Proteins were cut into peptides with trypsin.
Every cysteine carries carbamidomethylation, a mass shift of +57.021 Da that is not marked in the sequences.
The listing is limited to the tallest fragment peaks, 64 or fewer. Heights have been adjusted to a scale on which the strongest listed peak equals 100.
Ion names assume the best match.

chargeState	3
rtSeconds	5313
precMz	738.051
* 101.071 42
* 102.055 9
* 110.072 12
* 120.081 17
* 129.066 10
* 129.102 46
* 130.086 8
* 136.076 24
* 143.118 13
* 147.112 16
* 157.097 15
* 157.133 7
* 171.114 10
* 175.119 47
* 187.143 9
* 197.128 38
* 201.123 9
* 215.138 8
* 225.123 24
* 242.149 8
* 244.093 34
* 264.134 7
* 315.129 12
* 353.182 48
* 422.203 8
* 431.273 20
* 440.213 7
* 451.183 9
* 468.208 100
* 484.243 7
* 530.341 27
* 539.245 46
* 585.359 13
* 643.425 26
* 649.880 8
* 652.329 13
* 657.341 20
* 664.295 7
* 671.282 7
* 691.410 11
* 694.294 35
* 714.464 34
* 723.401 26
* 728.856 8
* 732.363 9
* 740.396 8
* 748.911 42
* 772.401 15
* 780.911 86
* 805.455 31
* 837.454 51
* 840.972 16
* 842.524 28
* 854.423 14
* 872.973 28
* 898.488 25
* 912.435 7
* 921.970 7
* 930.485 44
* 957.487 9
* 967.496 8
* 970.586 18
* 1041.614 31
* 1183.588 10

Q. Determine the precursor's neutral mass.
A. M = (m/z − 1.00728) × 3 = 2211.131 Da.

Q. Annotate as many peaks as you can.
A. 101.071 = imm. Q, 102.055 = imm. E, 175.119 = y1, 197.128 = a2, 225.123 = b2, 242.149 = internal IQ, 244.093 = internal QD, 315.129 = internal QDA, 353.182 = b3, 431.273 = y3, 440.213 = a4, 451.183 = b4-NH3, 468.208 = b4, 530.341 = y4, 539.245 = b5, 585.359 = y10++, 643.425 = y5, 649.880 = y11++, 652.329 = b6, 714.464 = y6, 723.401 = y12++, 748.911 = y13-CH4SO++, 772.401 = y13-NH3++, 780.911 = y13++, 805.455 = y14-CH4SO++, 837.454 = y14++, 840.972 = y15-CH4SO++, 842.524 = y7, 872.973 = y15++, 898.488 = y16-CH4SO++, 921.970 = y16-NH3++, 930.485 = y16++, 970.586 = y8, 1041.614 = y9

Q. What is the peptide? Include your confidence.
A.
1) [Gln->pyro-Glu]-QIQDAIDM[Oxidation]EKAQQALVQKR, 99%

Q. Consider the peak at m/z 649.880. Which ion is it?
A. For m/z 649.880, the assignment is y11++: the last 11 residues (EKAQQALVQKR), charge 2+.

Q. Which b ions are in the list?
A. b2, b3, b4, b5 and b6.

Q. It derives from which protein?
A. ATP synthase peripheral stalk subunit b, mitochondrial (Atp5pb, Q9CQQ7), residues 145 to 163.

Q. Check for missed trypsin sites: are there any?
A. Total missed: 2 (after K10 and K18).